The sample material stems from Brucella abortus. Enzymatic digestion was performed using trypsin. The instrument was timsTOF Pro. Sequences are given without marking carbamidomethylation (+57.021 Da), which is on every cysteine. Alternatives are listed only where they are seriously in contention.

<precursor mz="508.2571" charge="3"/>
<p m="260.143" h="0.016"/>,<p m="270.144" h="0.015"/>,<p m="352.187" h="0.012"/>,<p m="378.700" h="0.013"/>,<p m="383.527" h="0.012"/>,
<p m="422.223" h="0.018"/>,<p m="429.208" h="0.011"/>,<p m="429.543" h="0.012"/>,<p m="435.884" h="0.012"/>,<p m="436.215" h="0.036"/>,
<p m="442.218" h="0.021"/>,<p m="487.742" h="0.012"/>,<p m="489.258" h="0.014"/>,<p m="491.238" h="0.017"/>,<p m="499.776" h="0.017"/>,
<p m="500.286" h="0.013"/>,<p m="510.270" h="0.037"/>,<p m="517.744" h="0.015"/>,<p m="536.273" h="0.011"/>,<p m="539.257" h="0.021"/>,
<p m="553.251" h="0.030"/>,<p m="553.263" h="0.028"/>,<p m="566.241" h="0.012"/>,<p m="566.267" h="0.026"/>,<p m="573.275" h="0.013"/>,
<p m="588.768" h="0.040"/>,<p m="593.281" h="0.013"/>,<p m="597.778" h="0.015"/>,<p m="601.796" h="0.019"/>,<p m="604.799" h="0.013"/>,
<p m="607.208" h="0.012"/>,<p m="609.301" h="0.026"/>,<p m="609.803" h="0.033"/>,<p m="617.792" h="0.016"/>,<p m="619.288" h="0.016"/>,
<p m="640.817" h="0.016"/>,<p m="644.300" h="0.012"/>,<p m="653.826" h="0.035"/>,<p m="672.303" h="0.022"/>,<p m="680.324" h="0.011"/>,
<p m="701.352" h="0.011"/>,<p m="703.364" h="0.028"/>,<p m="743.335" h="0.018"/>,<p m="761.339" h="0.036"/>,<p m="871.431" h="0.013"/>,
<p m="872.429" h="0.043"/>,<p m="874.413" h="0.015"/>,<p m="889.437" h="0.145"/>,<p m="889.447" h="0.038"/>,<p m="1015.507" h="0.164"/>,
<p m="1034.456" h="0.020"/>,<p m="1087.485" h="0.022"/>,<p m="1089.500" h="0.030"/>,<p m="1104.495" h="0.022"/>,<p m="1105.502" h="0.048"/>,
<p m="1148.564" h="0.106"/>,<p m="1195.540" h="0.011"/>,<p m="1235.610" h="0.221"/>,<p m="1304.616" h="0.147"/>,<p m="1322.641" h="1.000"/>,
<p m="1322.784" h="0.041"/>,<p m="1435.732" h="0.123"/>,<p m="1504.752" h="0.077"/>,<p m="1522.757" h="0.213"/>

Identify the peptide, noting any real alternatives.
{"SLSSMKGEREEAAK": "99%"}

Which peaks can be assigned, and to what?
260.143 int(MK); 270.144 b3-H2O; 352.187 y6++; 436.215 y8-H2O++; 553.263 b10++; 566.267 y10-NH3++; 609.301 y11-H2O++; 609.803 y11-NH3++; 617.792 b11++; 644.300 b12-H2O++; 680.324 b13-NH3++; 703.364 y6; 871.431 y8-H2O; 889.437 y8; 1148.564 y10; 1235.610 y11; 1304.616 y12-H2O; 1322.641 y12; 1435.732 y13; 1522.757 precursor

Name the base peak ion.
m/z: 1322.641 | Ion: y12 | Description: the last 12 residues (SSMKGEREEAAK), charge 1+

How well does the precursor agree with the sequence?
From the calculated m/z, 508.2558, an error of +2.5 ppm follows.

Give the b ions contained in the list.
b10 and b11.

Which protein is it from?
6-phosphogluconate dehydrogenase, decarboxylating (gnd, Q579X5), residues 290 to 303.